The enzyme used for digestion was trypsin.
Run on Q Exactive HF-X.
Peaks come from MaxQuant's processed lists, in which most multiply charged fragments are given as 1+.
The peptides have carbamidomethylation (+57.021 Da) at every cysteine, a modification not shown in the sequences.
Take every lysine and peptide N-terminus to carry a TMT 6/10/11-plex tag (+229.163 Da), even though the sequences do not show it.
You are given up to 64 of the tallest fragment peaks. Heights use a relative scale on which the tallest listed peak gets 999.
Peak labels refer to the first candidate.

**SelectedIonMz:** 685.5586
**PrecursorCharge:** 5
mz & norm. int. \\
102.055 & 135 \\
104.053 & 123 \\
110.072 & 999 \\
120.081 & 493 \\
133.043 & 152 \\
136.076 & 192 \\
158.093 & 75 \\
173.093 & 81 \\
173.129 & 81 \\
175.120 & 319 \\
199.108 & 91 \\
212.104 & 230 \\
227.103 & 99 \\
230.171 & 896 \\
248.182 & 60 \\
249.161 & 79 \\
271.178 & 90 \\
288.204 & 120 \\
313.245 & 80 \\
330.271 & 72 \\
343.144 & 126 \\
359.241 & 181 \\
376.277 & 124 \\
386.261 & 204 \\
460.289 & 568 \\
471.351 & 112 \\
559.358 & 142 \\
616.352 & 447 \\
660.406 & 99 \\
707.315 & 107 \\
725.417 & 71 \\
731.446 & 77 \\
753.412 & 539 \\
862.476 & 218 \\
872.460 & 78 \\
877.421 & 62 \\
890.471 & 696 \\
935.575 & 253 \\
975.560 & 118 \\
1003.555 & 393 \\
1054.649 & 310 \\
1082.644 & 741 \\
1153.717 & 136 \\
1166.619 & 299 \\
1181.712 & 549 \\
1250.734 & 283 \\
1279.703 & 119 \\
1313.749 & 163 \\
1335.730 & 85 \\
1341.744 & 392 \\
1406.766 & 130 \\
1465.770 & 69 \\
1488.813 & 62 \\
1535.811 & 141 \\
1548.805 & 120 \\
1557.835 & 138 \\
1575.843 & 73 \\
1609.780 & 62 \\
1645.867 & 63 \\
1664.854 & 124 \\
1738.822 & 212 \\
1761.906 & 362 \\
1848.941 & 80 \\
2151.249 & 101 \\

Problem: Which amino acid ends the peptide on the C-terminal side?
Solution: R (arginine).

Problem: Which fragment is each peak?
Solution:
175.120  y1
707.315  y6
877.421  y8
1335.730  y10
1406.766  y11
1535.811  y12
1664.854  y13
1761.906  y14
1848.941  y15
935.575  b5
1082.644  b6
1181.712  b7
1341.744  b8
1488.813  b9
1575.843  b10
158.093  y1-NH3
1557.835  b10-H2O
1465.770  b21-NH3²⁺
1054.649  a6
1153.717  a7
1313.749  a8
102.055  imm. E
104.053  imm. M
120.081  imm. F
133.043  imm. C(cam)
230.171  tag ion

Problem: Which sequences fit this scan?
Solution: SKGFGFVCFSSPEEATKAVTEMNGR
Confidence: 0.99

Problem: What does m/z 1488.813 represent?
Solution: Peak m/z 1488.813 -> b9: the first 9 residues (SKGFGFVCF), charge 1+.

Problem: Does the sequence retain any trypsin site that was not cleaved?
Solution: It contains 2, located after K2 and K17.

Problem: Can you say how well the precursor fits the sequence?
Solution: Calculation gives m/z 685.5587, hence an error of -0.2 ppm.